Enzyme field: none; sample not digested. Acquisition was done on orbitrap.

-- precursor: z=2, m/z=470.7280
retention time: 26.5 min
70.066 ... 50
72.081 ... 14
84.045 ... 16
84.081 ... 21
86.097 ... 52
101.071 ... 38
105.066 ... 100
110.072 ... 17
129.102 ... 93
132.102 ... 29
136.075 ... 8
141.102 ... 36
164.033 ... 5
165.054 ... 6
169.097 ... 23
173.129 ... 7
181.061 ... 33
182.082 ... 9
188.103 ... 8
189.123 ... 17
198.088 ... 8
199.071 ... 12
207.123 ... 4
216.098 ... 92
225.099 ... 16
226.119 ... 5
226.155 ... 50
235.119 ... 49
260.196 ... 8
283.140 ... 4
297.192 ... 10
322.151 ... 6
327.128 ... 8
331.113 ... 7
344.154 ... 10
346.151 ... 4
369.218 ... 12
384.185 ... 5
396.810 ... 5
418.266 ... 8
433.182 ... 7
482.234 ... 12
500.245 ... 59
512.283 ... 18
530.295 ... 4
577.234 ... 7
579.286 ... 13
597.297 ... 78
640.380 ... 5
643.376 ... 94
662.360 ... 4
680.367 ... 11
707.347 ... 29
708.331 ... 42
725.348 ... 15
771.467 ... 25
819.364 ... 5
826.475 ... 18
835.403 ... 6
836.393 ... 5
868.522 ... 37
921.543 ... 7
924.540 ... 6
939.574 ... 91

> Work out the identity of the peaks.
132.102 y1 +L | 189.123 y2 +G | 500.245 y5 +HSS | 597.297 y6 +P | 725.348 y7 +Q | 216.098 b2 +SQ | 344.154 b3 +Q | 482.234 y5-18 | 579.286 y6-18 | 707.347 y7-18 | 708.331 y7-17 | 835.403 y8-18 | 836.393 y8-17 | 198.088 b2-18 | 199.071 b2-17 | 327.128 b3-17 | 188.103 a2 | 322.151 int(PHS) | 70.066 imm(P) | 84.045 imm(Q-17) | 86.097 imm(L/I) | 101.071 imm(Q) | 110.072 imm(H)

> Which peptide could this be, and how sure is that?
1. SQQPHSSGL | 99%

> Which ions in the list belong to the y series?
y1, y2, y5, y6 and y7.